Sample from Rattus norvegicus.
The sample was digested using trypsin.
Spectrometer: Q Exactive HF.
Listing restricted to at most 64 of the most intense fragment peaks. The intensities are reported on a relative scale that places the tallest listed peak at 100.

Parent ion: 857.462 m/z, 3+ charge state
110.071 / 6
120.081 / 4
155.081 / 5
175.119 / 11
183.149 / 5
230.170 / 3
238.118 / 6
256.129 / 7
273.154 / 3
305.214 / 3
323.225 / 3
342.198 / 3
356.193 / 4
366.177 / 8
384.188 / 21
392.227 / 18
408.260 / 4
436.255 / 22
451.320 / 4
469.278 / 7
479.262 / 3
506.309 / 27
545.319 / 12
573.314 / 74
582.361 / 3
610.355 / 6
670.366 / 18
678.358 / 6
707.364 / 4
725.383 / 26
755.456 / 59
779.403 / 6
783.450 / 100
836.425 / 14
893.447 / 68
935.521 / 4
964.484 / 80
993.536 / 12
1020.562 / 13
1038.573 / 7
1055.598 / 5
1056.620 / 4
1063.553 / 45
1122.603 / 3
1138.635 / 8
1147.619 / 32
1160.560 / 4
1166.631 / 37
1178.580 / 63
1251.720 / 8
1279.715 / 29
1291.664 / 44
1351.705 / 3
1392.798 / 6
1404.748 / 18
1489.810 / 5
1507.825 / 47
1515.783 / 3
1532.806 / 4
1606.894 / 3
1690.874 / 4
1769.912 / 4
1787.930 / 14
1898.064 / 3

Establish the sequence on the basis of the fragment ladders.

Since the precursor at m/z 857.462 has charge 3+, its neutral mass is 2569.364 Da.

The y-ion series, read from the C-terminus, with a start of 19.018 (water plus a proton):
y1 175.119: +156.101 = R
y(n) 506.309: +331.190 = a gap, left open
y(n) 678.358: +172.049 = tentatively D + G, order unknown
y(n) 779.403: +101.045 = T
y(n) 836.425: +57.022 = G
y(n) 893.447: +57.022 = G
y(n) 964.484: +71.037 = A
y(n) 1063.553: +99.069 = V
y(n) 1178.580: +115.027 = D
y(n) 1291.664: +113.084 = L/I
y(n) 1404.748: +113.084 = L/I
y(n) 1532.806: +128.058 = Q
y(n) 1690.874: +158.068 = tentatively A + S, or G + T, order unknown
y(n) 1787.930: +97.056 = P
Delta mass, final y ion to intact peptide (MH+): 782.44 = a gap, left open

b ladder, starting at 1.007 for a proton, read from the N-terminus:
b1 436.255: +435.248 = M with the terminal +304.21
b2 573.314: +137.059 = H
b3 670.366: +97.052 = P
b4 783.450: +113.084 = L/I
b(n) 1038.573: +255.123 = a gap, left open
b(n) 1166.631: +128.058 = Q
b(n) 1279.715: +113.084 = L/I
b(n) 1392.798: +113.083 = L/I
b(n) 1507.825: +115.027 = D
b(n) 1606.894: +99.069 = V

That gives [+304.2071]-MHPLP{158.068}QLLDVAGGT{172.049}{331.190}R; these steps do not settle the rest. Read L as L or I.

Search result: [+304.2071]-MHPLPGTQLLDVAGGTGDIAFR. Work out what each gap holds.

158.068: GT, 158.069 by calculation
172.049: GD, 172.048 by calculation
331.190: IAF, 331.190 by calculation
Its calculated mass is 2569.365 Da, and the precursor gives 2569.364.

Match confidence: confident
Annotated peaks:
110.07 Imm-H
120.08 Imm-F
155.08 int. PG
175.12 y1
238.12 int. PGT-H2O
256.13 int. PGT
305.21 intact tag
384.19 int. PGTQ
392.23 b4++
408.26 a1
436.26 b1
506.31 y4
545.32 a2
573.31 b2
610.36 int. PGTQLL
670.37 b3
678.36 y6
755.46 a4
779.40 y7
783.45 b4
836.43 y8
893.45 y9
964.48 y10
1020.56 b7-H2O
1038.57 b7
1063.55 y11
1138.64 a8
1160.56 y12-H2O
1166.63 b8
1178.58 y12
1251.72 a9
1279.72 b9
1291.66 y13
1392.80 b10
1404.75 y14
1489.81 b11-H2O
1507.83 b11
1515.78 y15-NH3
1532.81 y15
1606.89 b12
1690.87 y17
1769.91 y18-H2O
1787.93 y18